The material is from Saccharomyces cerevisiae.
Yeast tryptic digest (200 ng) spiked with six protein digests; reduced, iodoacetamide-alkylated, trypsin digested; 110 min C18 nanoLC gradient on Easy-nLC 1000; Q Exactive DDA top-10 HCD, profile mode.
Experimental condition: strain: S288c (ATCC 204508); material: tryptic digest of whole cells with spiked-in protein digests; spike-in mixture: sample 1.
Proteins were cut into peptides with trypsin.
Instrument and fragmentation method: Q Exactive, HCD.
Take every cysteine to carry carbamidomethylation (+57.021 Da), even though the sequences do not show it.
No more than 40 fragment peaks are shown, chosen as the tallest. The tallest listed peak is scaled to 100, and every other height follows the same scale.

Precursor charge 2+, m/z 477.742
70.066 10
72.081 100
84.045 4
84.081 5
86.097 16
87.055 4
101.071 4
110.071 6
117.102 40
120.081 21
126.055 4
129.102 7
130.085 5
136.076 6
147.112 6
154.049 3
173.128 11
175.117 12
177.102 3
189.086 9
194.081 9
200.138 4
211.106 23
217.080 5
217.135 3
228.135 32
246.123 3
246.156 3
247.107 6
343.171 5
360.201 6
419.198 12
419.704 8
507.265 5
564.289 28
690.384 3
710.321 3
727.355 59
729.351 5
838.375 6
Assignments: y1 175.117, y4 564.289, y5 727.355, b2 228.135, y5-NH3 710.321, a1 129.102, a2 200.138, immonium K-NH3 84.081, immonium L/I 86.097, immonium N 87.055, immonium Y 136.076
Rank 1: [Carbamyl]-IAYKM[Oxidation]NR
Estimated probability: 75%
Competing matches: other, 25%